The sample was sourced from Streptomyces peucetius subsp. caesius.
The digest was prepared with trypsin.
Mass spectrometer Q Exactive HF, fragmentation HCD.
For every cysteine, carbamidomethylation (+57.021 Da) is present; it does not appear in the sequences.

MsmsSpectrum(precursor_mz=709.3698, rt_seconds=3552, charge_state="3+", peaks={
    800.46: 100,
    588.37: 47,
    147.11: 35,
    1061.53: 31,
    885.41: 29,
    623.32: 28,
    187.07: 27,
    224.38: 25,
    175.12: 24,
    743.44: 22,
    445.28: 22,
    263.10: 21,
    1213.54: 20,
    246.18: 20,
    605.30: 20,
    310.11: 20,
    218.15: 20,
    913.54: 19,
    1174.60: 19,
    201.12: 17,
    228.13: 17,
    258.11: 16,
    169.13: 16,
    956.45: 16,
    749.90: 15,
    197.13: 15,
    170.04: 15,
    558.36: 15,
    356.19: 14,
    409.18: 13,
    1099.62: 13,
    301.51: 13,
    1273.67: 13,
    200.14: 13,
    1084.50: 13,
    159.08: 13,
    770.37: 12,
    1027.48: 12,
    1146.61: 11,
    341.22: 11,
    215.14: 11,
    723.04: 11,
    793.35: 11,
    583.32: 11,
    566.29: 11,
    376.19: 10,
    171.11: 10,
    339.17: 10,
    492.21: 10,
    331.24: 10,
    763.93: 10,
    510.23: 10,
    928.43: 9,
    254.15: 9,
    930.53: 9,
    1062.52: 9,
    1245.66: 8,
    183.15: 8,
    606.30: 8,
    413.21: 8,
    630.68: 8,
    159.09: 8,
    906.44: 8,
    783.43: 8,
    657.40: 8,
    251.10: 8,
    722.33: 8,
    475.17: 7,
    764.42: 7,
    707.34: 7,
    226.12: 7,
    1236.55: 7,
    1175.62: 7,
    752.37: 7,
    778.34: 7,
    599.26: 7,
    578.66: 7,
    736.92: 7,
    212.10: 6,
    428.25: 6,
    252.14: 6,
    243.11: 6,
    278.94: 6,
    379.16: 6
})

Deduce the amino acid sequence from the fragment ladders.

The precursor appears at m/z 709.3698 with charge 3+; its neutral mass is 2125.088 Da.

y series | from C-terminus | start H2O + H+ (19.018):
y1 147.11: +128.09 = K
y2 218.15: +71.04 = A
y3 331.24: +113.09 = L/I
y4 445.28: +114.04 = N
y5 558.36: +113.08 = L/I
y7 743.44: +185.08 = a gap that could be A + N, or G + Q
y8 800.46: +57.02 = G
y9 913.54: +113.08 = L/I
y 1099.62: +186.08 = a gap that could be W, or A + D, or E + G
Step from the last y ion to MH+: 1026.47 = a gap, left open

With a proton (1.007) as the starting point, the b ladder from the N-terminus reads:
b 310.11: +309.10 = a gap, left open
b 409.18: +99.07 = V
b 510.23: +101.05 = T
b 623.32: +113.09 = L/I
b 770.37: +147.05 = F
b 885.41: +115.04 = D
b 956.45: +71.04 = A
b 1027.48: +71.03 = A
b 1084.50: +57.02 = G
b 1213.54: +129.04 = E

That gives [309.10]VTLFDAAGELG[185.08]LNLAK; these steps do not settle the rest. L = Leu or Ile.

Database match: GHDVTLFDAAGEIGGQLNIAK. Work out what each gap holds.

GHD weighs 309.107, for the gap of 309.10.
GQ weighs 185.080, for the gap of 185.08.
The peptide's calculated mass is 2125.080 Da.

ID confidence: near certain
What each peak is: y1 147.11; DA-CO internal 159.08; IG internal 171.11; DA internal 187.07; TL-H2O internal 197.13; y2-H2O 200.14; y2-NH3 201.12; TL internal 215.14; y2 218.15; LN internal 228.13; GGQ internal 243.11; DAA internal 258.11; FD internal 263.10; b3 310.11; y3 331.24; LNI internal 341.22; QLN internal 356.19; LFD internal 376.19; b4 409.18; GQLN internal 413.21; y4-NH3 428.25; y4 445.28; b5-H2O 492.21; b5 510.23; y5 558.36; b6-H2O 605.30; b6 623.32; y7 743.44; b7-H2O 752.37; b7 770.37; y8-NH3 783.43; y8 800.46; b8 885.41; y9 913.54; b9 956.45; b10 1027.48; b11 1084.50; y11 1099.62; b12 1213.54